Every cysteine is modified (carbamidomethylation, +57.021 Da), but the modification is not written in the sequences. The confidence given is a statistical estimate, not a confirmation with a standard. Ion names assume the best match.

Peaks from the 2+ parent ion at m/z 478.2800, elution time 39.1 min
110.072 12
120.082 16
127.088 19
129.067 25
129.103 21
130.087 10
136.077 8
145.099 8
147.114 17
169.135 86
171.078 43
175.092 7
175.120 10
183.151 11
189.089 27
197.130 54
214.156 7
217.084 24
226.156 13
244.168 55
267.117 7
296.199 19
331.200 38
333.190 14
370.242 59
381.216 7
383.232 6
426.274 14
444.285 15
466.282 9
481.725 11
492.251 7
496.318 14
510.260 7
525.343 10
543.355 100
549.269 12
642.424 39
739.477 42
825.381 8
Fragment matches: 129.103 y1-H2O | 130.087 y1-NH3 | 147.114 y1 | 169.135 internal-PV-CO | 189.089 a2 | 197.130 internal-PV | 217.084 b2 | 226.156 y2-H2O | 244.168 y2 | 296.199 internal-PVV | 331.200 y3 | 370.242 y7++ | 426.274 y4-H2O | 444.285 y4 | 496.318 internal-PVVLS | 525.343 y5-H2O | 543.355 y5 | 642.424 y6 | 739.477 y7
Plausible peptides: {"TDPVVLSPK": "firm, 99%"}
PTMs: none
Formula: C43H74N10O14
Precursor mass error: +7.2 ppm
Protein: Inosine-5'-monophosphate dehydrogenase 2 (IMPDH2, P12268)
Organism: Homo sapiens
Order not shown by the fragments: T1-D2

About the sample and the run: In terms of species, the sample is from Homo sapiens. Fragmented using HCD.